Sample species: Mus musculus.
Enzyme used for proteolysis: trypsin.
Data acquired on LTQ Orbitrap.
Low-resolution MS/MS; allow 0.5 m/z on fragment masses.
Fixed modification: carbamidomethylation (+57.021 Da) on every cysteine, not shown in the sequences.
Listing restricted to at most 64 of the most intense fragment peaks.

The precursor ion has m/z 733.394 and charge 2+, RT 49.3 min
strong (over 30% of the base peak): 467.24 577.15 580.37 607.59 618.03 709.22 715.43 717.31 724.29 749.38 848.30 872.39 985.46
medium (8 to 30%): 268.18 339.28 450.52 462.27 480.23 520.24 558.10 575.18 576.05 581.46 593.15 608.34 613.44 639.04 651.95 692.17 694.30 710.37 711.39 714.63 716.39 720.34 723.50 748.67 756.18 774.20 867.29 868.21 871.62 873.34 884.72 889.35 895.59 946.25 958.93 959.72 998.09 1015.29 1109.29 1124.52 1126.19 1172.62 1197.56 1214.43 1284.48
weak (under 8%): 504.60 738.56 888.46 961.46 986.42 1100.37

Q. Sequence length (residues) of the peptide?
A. The peptide has 13 residues.

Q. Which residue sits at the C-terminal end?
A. The residue is arginine (R).

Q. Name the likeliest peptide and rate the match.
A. IVEYLVGDGPQNR[Label:13C(6)]
Reliability: confident, 99%
Other possibilities: none close

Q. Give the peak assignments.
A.
- y4, 520.24
- y5 +G, 577.15
- y6 +D, 692.17
- y7 +G, 749.38
- y8 +V, 848.30
- y9 +L, 961.46
- y10 +Y, 1124.52
- b5, 618.03
- b6 +V, 717.31
- b7 +G, 774.20
- b8 +D, 889.35
- b9 +G, 946.25
- b7-H2O, 756.18
- precursor-H2O 2+, 724.29

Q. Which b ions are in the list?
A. b5, b6, b7, b8 and b9.